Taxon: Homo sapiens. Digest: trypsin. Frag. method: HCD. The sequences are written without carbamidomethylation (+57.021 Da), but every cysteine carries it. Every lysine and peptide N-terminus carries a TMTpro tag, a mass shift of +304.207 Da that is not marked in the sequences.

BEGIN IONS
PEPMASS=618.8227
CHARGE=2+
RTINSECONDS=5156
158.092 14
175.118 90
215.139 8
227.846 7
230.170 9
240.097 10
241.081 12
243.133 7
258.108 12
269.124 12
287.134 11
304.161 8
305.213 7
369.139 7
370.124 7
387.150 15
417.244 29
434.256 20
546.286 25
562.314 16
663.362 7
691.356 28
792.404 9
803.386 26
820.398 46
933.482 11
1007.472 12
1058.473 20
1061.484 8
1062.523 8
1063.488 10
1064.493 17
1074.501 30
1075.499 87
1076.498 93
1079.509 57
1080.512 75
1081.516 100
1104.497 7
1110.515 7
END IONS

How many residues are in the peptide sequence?
The peptide has 7 residues.

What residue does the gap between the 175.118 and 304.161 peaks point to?
The residue matching the gap of 129.043 is glutamate (E), residue mass 129.043.

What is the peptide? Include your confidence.
EQEELER
P(correct): 0.99
Also possible: n/a

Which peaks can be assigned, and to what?
175.12 [y1] | 304.16 [y2] | 417.24 [y3] | 546.29 [y4] | 803.39 [y6] | 434.26 [b1] | 562.31 [b2] | 691.36 [b3] | 820.40 [b4] | 933.48 [b5] | 1062.52 [b6] | 158.09 [y1-NH3] | 287.13 [y2-NH3] | 663.36 [a3] | 792.40 [a4] | 369.14 [int QEE-H2O] | 387.15 [int QEE] | 305.21 [intact tag]

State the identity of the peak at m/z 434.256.
m/z 434.256 = b1; the first residue (E), charge 1+.

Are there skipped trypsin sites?
Missed sites: 0.

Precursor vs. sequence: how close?
m/z calculated: 618.8232. Resulting error: -0.8 ppm.